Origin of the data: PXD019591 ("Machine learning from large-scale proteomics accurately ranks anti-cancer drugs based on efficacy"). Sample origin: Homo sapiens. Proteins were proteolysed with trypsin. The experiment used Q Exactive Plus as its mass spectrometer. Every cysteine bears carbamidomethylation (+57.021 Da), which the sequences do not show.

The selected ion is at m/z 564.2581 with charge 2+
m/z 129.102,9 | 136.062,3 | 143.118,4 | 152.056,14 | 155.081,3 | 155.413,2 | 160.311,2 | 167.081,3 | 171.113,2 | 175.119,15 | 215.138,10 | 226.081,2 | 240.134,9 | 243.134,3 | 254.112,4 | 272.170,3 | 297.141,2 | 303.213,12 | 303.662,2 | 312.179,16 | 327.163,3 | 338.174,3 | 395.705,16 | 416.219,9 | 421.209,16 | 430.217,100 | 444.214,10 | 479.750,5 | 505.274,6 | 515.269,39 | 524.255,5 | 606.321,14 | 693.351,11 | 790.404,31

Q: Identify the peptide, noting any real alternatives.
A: AVS[Phospho]PSSSEKR
Probability: 0.99

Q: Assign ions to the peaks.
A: y1 175.119, y2 303.213, y5 606.321, y5^2+ 303.662, y6 693.351, y7 790.404, y7^2+ 395.705, b2 171.113, y6-18^2+ 338.174, y8-98^2+ 430.217, y9-98^2+ 479.750, b3-98 240.134, a2 143.118, prec-98^2+ 515.269

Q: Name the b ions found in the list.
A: b2.

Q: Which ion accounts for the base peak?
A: At m/z 430.217 the ion is y8-98^2+, which denotes the last 8 residues (SPSSSEKR), charge 2+ after loss of phosphoric acid.

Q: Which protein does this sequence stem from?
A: Nucleolar protein 8 (NOL8, Q76FK4), residues 658 to 667.

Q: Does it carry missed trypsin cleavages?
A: 1 altogether: after K9.